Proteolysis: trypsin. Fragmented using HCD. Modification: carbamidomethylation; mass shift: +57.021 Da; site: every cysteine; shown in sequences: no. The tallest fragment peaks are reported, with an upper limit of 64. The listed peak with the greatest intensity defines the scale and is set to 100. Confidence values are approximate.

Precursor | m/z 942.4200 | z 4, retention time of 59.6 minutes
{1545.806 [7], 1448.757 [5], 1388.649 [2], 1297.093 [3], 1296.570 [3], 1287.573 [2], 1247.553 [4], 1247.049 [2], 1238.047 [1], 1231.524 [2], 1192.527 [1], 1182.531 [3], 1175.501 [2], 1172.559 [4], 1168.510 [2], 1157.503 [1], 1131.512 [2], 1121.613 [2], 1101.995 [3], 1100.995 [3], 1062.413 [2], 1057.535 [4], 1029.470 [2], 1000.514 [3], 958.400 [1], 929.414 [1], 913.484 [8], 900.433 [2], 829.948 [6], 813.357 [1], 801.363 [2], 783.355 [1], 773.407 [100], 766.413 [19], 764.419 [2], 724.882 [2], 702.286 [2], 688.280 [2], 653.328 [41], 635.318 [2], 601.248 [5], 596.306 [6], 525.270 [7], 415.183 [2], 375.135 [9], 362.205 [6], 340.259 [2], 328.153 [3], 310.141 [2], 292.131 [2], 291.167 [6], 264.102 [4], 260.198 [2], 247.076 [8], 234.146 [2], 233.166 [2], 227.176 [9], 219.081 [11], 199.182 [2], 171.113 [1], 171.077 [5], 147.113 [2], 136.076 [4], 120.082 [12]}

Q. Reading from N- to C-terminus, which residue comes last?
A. That is lysine (K).

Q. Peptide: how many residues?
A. Number of residues: 36.

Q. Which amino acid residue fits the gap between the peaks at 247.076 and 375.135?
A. Observed 128.059, residue mass 128.059, matched to glutamine (Q).

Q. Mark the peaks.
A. y1 +K 147.113 | y2 +S 234.146 | y3 +G 291.167 | y4 +A 362.205 | y5 +Y 525.270 | y6 +A 596.306 | y7 +G 653.328 | y8 +I 766.413 | y9 +F 913.484 | y10 +S 1000.514 | y11 +G 1057.535 | y12 +D 1172.559 | y14 +SE 1388.649 | y22(2+) 1100.995 | y23(2+) +Y 1182.531 | y24(2+) +E 1247.049 | y33(3+) 1131.512 | b2 +DM 247.076 | b3 +Q 375.135 | b6 +PTE 702.286 | b10 1062.413 | b11 +L 1175.501 | y7-18 635.318 | y24-18(2+) 1238.047 | y25-18(2+) 1287.573 | a2 219.081 | internal GL 171.113 | internal GSF 292.131 | internal PTE-18 310.141 | internal PTE 328.153 | internal PTES 415.183 | internal PTESAD 601.248 | F immonium 120.082 | Y immonium 136.076 | y24(2+) iso1 1247.553

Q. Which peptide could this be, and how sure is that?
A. DMQPTESADSLVEYGEGDHGLFSEDGSFIGAYAGSK
How sure: confident, 99%

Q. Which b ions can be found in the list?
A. b2, b3, b6, b10 and b11.

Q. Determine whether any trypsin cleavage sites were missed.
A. No missed cleavages.